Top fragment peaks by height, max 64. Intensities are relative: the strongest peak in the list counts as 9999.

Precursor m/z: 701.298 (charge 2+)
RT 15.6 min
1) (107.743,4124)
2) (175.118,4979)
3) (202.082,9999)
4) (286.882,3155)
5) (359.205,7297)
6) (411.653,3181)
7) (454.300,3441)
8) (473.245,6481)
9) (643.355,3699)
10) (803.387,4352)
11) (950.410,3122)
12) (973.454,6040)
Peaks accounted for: y1 +R (175.118), y3 +PS (359.205), y4 +N (473.245), y6 +AV (643.355), y7 +C[Carbamidomethyl] (803.387), y8 +M[Oxidation] (950.410), b2 +SN (202.082), y9-CH4SO (973.454)
Assignment: SNYSM[Oxidation]C[Carbamidomethyl]AVNPSR
Confidence: 0.99
Monoisotopic mass: 1400.5813 Da
Explained intensity: 77%
Protein match: Fatty acid synthase subunit beta (ASPBRDRAFT_194025, A0A1L9UV02)
Position in protein: 1878-1889
Protein's organism: Aspergillus brasiliensis
Measured neutral mass: 1400.581 Da

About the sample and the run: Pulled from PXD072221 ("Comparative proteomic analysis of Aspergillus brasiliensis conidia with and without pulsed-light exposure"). The sample was prepared from Aspergillus brasiliensis CBS 101740. Recorded for this sample: strain: CBS 101740; material: conidia; treatment: untreated control; dose: 0 J/cm2. The proteins underwent trypsin digestion. Source instrument: Q Exactive HF.